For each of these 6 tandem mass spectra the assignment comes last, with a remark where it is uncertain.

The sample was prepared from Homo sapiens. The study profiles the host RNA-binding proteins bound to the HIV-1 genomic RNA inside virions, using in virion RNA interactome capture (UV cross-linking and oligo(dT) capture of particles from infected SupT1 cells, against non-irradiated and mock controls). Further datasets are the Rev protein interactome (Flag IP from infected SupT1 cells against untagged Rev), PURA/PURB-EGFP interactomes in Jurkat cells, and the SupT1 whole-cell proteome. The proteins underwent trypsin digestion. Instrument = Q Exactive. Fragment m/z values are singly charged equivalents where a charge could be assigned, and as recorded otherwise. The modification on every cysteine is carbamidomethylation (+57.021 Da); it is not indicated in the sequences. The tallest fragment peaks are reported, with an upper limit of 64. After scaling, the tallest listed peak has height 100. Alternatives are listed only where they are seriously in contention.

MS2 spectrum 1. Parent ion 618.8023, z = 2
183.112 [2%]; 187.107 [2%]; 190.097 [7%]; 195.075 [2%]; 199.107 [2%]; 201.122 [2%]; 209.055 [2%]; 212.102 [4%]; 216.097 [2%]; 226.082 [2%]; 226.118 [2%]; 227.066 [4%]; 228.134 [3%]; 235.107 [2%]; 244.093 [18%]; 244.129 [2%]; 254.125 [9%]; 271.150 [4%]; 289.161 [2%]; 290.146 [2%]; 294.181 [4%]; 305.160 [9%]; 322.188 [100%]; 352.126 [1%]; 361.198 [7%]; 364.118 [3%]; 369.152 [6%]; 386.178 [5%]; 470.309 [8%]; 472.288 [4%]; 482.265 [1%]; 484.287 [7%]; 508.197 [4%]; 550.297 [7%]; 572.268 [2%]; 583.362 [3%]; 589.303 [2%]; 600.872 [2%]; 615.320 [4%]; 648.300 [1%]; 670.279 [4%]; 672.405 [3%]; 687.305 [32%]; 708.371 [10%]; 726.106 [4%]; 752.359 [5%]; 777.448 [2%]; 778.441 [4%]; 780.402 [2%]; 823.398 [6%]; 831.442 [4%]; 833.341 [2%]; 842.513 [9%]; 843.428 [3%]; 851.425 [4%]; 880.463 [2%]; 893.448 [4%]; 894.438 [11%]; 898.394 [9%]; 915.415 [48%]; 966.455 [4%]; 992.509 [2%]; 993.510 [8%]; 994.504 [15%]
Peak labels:
322.19 y2 +FR
550.30 y4 +LD
752.36 y6 +SD
851.43 y7 +V
966.46 y8 +D
271.15 b2 +NR
386.18 b3 +D
687.31 b6 +VSD
915.42 b8 +LD
305.16 y2-17
648.30 y5-17
254.13 b2-17
369.15 b3-17
670.28 b6-17
898.39 b8-17
187.11 internal VS
Plausible peptides:
1. NRDVSDLDFR | 0.99
Modifications: none
Monoisotopic mass: 1235.5895 Da
Precursor error: +0.5 ppm
Explained intensity: 55%

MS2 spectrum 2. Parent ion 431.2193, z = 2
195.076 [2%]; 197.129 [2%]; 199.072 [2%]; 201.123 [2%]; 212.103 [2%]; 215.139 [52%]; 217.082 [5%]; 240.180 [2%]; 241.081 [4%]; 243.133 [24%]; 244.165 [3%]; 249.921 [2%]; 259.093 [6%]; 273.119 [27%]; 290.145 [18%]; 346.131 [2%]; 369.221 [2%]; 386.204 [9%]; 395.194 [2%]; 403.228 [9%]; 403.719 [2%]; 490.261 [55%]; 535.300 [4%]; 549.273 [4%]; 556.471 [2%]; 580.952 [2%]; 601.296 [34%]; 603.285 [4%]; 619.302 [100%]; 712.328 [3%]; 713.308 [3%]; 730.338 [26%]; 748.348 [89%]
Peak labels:
290.15 y2 +DR
403.23 y3 +I
490.26 y4 +S
619.30 y5 +E
748.35 y6 +E
243.13 b2 +IE
273.12 y2-17
386.20 y3-17
601.30 y5-18
730.34 y6-18
215.14 a2
199.07 internal ES-18
201.12 internal SI
217.08 internal ES
241.08 internal EE-18
259.09 internal EE
Plausible peptides:
1. IEESIDR | 0.99
Modifications: none
Monoisotopic mass: 860.4240 Da
Precursor error: +0.1 ppm
Explained intensity: 91%

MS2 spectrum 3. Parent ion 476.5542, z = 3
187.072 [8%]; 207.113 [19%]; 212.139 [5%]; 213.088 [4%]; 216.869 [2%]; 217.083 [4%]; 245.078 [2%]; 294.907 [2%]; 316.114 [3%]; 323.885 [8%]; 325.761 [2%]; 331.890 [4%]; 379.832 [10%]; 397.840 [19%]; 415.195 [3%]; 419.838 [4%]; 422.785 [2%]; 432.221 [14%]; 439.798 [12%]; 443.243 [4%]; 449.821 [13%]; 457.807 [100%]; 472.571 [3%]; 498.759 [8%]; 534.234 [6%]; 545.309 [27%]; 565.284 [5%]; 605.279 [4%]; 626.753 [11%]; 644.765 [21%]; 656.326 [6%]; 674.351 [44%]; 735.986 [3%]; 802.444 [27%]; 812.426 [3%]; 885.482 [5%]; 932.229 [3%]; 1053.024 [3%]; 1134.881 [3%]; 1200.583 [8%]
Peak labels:
432.22 y3 +QER
545.31 y4 +I
674.35 y5 +E
802.44 y6 +K
415.20 y3-17
656.33 y5-18
885.48 y7-64
1200.58 y10-64
207.11 a2
316.11 internal ADE
Plausible peptides:
1. YADEM[Oxidation]KEIQER | 0.90
Modifications: oxidation on M5
Monoisotopic mass: 1426.6398 Da
Precursor error: +0.6 ppm
Explained intensity: 36%

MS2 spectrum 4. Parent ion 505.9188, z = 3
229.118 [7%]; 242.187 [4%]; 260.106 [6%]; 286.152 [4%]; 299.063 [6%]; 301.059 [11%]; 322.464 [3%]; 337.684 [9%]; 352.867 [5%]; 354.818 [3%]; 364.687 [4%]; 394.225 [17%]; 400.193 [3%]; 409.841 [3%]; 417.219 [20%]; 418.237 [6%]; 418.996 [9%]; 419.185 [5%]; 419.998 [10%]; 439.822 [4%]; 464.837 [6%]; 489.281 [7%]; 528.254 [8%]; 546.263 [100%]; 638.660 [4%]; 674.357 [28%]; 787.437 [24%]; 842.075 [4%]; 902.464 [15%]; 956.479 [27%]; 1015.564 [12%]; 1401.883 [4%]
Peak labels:
546.26 y5
674.36 y6 +K
337.68 y6^2
787.44 y7 +L
394.23 y7^2
286.15 b2 +ER
400.19 y4-18
528.25 y5-18
242.19 internal LK
Plausible peptides:
1. EREEANLKQDAGR | 0.90
Modifications: none
Monoisotopic mass: 1514.7437 Da
Precursor error: -6.0 ppm
Explained intensity: 52%

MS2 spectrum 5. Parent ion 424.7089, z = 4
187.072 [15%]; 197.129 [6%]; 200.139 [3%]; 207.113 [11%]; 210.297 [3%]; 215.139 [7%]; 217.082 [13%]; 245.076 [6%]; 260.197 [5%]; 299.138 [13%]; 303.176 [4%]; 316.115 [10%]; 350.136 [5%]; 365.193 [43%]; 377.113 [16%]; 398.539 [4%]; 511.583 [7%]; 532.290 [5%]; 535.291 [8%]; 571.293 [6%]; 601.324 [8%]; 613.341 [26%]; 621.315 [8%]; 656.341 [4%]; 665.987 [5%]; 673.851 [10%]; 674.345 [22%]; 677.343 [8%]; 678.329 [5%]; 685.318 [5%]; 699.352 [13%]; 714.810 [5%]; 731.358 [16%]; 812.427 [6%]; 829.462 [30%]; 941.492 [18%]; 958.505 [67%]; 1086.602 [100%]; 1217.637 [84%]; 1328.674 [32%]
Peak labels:
303.18 y2 +QR
829.46 y6
958.51 y7 +E
1086.60 y8 +K
1217.64 y9 +M
673.85 y10^2 +E
731.36 y11^2 +D
511.58 y12^3 +A
350.14 b3 +YAD
571.29 y4-17
699.35 y5-17
812.43 y6-17
535.29 y8-17^2
1328.67 y10-18
207.11 a2
187.07 internal AD
217.08 internal DE-28
245.08 internal DE
316.12 internal ADE
Plausible peptides:
1. YADEMKEIQERQR | 0.99
Modifications: none
Monoisotopic mass: 1694.8046 Da
Precursor error: +1.1 ppm
Explained intensity: 67%

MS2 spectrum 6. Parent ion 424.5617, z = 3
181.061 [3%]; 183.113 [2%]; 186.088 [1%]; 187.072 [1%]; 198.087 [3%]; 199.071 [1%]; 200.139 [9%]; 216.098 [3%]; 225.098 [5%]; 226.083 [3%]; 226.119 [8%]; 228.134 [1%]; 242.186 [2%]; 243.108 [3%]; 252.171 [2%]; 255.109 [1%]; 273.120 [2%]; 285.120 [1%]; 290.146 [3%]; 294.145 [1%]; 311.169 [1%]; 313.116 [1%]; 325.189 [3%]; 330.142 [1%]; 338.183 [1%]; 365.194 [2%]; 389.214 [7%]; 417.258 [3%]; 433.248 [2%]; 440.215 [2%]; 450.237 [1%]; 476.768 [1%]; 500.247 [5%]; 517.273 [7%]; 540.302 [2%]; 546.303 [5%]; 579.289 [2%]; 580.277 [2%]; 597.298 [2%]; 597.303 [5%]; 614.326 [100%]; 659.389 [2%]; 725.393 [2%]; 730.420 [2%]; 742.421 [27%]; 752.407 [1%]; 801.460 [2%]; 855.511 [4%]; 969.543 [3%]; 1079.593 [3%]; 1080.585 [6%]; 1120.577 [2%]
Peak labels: none
Plausible peptides: not identified